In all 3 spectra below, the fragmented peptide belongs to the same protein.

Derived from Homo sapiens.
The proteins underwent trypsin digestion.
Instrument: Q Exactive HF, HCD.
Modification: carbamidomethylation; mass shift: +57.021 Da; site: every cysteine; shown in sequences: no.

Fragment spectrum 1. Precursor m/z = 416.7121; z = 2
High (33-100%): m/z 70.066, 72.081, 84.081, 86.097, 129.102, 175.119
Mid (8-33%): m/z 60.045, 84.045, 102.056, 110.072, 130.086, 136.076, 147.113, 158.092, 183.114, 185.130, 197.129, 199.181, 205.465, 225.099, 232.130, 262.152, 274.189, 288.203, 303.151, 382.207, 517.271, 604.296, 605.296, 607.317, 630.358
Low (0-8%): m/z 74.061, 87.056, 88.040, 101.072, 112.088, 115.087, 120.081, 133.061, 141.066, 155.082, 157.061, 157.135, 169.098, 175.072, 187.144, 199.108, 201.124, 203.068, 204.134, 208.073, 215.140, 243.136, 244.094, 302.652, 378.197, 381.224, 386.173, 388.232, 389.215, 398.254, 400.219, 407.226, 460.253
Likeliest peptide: SDLENVR
Posterior probability: 95%
Annotated peaks:
175.12	y1 +R
274.19	y2 +V
388.23	y3 +N
517.27	y4 +E
630.36	y5 +L
203.07	b2 +SD
158.09	y1-NH3
60.05	a1
175.07	a2
72.08	immonium V
84.05	immonium E-H2O
86.10	immonium L/I
87.06	immonium N
88.04	immonium D
102.06	immonium E
112.09	immonium R-NH3

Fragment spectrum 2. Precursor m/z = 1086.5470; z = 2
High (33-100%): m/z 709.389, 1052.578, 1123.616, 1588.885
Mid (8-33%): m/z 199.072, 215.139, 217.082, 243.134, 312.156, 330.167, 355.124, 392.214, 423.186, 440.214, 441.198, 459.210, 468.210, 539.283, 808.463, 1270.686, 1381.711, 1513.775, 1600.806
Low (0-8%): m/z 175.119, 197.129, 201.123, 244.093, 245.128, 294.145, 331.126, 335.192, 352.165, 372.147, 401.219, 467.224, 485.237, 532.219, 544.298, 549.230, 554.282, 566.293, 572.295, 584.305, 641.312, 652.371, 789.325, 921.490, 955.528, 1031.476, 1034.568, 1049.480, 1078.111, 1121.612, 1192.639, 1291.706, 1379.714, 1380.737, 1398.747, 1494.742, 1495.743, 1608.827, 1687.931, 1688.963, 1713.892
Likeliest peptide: EISELSDQFAPFVGIFGSTK
Posterior probability: 99%
Annotated peaks:
335.19	y3 +STK
392.21	y4 +G
539.28	y5 +F
652.37	y6 +I
709.39	y7 +G
808.46	y8 +V
955.53	y9 +F
1052.58	y10 +P
1123.62	y11 +A
1270.69	y12 +F
1398.75	y13 +Q
1513.78	y14 +D
1600.81	y15 +S
1713.89	y16 +L
243.13	b2 +EI
330.17	b3 +S
459.21	b4 +E
572.30	b5 +L
1049.48	b9
1034.57	y10-H2O
1380.74	y13-H2O
1381.71	y13-NH3
312.16	b3-H2O
441.20	b4-H2O
554.28	b5-H2O
641.31	b6-H2O
1031.48	b9-H2O
215.14	a2
544.30	a5
199.07	int. SE-H2O
201.12	int. IS
217.08	int. SE
244.09	int. DQ
245.13	int. PF
331.13	int. SDQ
401.22	int. PFVG

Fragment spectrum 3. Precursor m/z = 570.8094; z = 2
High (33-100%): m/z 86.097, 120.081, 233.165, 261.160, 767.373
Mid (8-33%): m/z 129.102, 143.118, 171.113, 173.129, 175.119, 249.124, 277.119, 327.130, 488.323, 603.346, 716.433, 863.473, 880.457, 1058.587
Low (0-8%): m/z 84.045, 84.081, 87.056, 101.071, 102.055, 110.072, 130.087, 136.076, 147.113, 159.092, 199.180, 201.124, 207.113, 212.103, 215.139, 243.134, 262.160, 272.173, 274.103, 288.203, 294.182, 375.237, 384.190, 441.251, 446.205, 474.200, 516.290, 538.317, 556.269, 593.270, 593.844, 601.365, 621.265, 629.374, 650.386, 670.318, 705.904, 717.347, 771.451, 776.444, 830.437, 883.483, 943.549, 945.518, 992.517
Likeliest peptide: LFIPNDFFK
Posterior probability: 99%
Annotated peaks:
147.11	y1 +K
294.18	y2 +F
441.25	y3 +F
670.32	y5 +ND
767.37	y6 +P
384.19	y6++
880.46	y7 +I
261.16	b2 +LF
129.10	y1-H2O
130.09	y1-NH3
233.17	a2
212.10	int. PN
327.13	int. PND
474.20	int. PNDF
621.27	int. PNDFF
84.08	immonium K-NH3
86.10	immonium L/I
87.06	immonium N
120.08	immonium F

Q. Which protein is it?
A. Sacsin (SACS, Q9NZJ4).